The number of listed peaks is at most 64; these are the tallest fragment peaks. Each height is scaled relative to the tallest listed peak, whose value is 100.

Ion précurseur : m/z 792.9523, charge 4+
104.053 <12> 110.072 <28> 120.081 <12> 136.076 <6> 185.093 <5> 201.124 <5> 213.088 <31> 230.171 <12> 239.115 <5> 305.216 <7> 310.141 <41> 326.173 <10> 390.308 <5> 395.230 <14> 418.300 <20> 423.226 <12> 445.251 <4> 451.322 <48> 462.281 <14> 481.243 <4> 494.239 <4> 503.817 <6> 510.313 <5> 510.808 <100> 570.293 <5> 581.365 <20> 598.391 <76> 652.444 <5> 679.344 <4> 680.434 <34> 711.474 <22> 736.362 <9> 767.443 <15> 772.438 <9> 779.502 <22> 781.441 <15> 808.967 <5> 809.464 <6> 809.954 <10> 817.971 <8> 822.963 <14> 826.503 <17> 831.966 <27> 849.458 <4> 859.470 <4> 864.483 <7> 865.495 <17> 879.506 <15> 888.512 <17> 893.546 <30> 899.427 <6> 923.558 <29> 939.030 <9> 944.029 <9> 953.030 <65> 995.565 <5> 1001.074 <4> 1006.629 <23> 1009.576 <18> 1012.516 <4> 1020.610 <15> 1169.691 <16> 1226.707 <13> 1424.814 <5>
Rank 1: [+304.2071]-LYVVNLYGPTHTLELMPPDIFK[+304.2071] - 0.99
Modified residues: a TMTpro tag on the N-terminus and a TMTpro tag on K22
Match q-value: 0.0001
Protein match: Inactive dipeptidyl peptidase 10 (Dpp10, Q6NXK7)
Neutral mass: 3167.780 Da
Peak assignments:
104.053: imm M
110.072: imm H
120.081: imm F
136.076: imm Y
185.093: PD-CO internal
213.088: PD internal
239.115: TH internal
305.216: intact tag
310.141: PPD internal
326.173: PDI internal
390.308: a1
418.300: b1
423.226: PPDI internal
451.322: y1
462.281: y5^2
481.243: HTLE internal
510.808: y6^2
570.293: PPDIF internal
581.365: b2
598.391: y2
652.444: a3
679.344: PTHTLE internal
680.434: b3
711.474: y3
772.438: b11-H2O^2
779.502: b4
781.441: b11^2
822.963: b12-H2O^2
826.503: y4
831.966: b12^2
864.483: y12-NH3^2
879.506: b13-H2O^2
888.512: b13^2
893.546: b5
923.558: y5
944.029: b14-H2O^2
953.030: b14^2
1006.629: b6
1009.576: b15^2
1020.610: y6
1169.691: b7
1226.707: b8
1424.814: b10

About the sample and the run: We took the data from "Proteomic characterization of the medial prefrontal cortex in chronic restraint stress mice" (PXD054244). Sample organism: Mus musculus. Sample details: material: medial prefrontal cortex. Proteolysis: trypsin. The instrument was Orbitrap Fusion Lumos.